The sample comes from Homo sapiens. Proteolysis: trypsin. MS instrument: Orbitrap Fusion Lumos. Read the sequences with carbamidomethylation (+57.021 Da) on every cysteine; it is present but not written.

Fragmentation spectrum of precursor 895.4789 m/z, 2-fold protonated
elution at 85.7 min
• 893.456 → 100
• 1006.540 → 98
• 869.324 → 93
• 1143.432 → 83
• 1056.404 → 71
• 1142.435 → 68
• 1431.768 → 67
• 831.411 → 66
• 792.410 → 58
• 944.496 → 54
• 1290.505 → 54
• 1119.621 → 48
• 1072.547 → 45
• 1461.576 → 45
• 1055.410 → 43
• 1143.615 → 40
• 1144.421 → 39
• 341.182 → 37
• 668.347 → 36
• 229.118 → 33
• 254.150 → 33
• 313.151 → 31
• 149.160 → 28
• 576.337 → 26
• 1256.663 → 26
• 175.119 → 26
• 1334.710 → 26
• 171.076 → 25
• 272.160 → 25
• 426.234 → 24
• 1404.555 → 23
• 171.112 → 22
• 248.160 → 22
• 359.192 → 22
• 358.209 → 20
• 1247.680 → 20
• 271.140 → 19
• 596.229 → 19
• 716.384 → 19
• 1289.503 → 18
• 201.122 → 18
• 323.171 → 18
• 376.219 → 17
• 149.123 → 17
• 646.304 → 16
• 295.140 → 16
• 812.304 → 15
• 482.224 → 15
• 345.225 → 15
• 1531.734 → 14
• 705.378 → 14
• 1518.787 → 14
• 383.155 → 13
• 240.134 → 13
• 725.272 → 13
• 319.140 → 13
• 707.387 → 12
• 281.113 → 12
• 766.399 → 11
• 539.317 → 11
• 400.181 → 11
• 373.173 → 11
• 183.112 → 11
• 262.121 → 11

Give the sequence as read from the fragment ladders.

Precursor neutral mass is 1788.943 Da (m/z 895.4789, charge state 2+).

Reading from the C-terminal end, the y series starts at water plus a proton (19.018):
y2 248.160: +229.142 = tentatively K + T, order unknown
y3 376.219: +128.059 = Q
y5 576.337: +200.118 = tentatively L/I + S, or T + V, order unknown
y6 705.378: +129.041 = E
y7 792.410: +87.032 = S
y8 893.456: +101.046 = T
y9 1006.540: +113.084 = L/I
y10 1119.621: +113.081 = L/I
y11 1247.680: +128.059 = Q
y12 1334.710: +87.030 = S
y13 1431.768: +97.058 = P
y14 1518.787: +87.019 = S
Final y -> MH+: 271.16 = a gap, left open

b ions in order from the N-terminus, measured from a proton (1.007):
b2 171.112: +170.105 = tentatively A + V, or G + L/I, order unknown
b3 272.160: +101.048 = T
b4 359.192: +87.032 = S

Result: [170.105 Da]TSPSQLLTSE[200.118 Da]Q[229.142 Da], incomplete where a mass is shown. L stands for leucine or isoleucine, which have the same mass.

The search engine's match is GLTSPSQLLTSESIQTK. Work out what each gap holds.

170.105 = GL (calculated 170.106)
200.118 = SI (calculated 200.116)
229.142 = TK (calculated 229.143)
The whole peptide comes to 1788.947 Da, against 1788.943 measured.

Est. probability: 0.99
Peak identities: 893.456 y8; 1006.540 y9; 1431.768 y13; 792.410 y7; 1119.621 y10; 341.182 b4-H2O; 254.150 b3-H2O; 313.151 int PSQ; 576.337 y5; 1334.710 y12; 272.160 b3; 426.234 int PSQL; 171.112 b2; 248.160 y2; 359.192 b4; 358.209 y3-H2O; 1247.680 y11; 716.384 y13 2+; 376.219 y3; 295.140 int PSQ-H2O; 705.378 y6; 1518.787 y14; 707.387 y13-H2O 2+; 539.317 int PSQLL; 400.181 int SPSQ; 373.173 int TSPS
Likely interfering peptide: LDVGNFSWGSECCTR (2+, m/z 894.38): 175.119 y1; 229.118 b2; 596.229 y4; 725.272 y5; 812.304 y6; 869.324 y7; 1142.435 y9; 1289.503 y10